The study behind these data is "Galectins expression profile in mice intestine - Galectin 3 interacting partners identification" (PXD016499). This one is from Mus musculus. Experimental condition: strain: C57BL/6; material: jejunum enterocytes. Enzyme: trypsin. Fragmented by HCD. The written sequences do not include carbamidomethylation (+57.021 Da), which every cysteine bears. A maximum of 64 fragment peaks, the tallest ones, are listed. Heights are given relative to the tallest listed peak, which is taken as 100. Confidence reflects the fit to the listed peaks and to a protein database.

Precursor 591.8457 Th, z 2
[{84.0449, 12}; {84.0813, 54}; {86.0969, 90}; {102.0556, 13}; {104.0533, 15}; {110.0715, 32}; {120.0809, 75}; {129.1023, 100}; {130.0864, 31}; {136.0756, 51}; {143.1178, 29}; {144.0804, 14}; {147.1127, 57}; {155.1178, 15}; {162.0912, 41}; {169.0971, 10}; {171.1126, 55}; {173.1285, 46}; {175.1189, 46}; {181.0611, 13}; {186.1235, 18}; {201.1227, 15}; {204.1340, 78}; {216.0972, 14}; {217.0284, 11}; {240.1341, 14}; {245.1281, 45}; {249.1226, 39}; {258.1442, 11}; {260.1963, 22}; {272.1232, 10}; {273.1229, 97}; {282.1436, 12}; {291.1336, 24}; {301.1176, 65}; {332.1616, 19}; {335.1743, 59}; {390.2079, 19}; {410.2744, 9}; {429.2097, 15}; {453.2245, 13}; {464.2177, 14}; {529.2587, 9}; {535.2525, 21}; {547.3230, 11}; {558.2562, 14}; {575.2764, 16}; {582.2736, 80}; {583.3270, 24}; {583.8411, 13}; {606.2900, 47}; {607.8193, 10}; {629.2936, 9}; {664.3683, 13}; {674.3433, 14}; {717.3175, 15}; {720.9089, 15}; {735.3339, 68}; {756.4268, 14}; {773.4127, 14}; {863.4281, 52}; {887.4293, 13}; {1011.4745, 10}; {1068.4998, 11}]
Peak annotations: none
Proposed sequence: no reliable match
Measured neutral mass: 1181.677 Da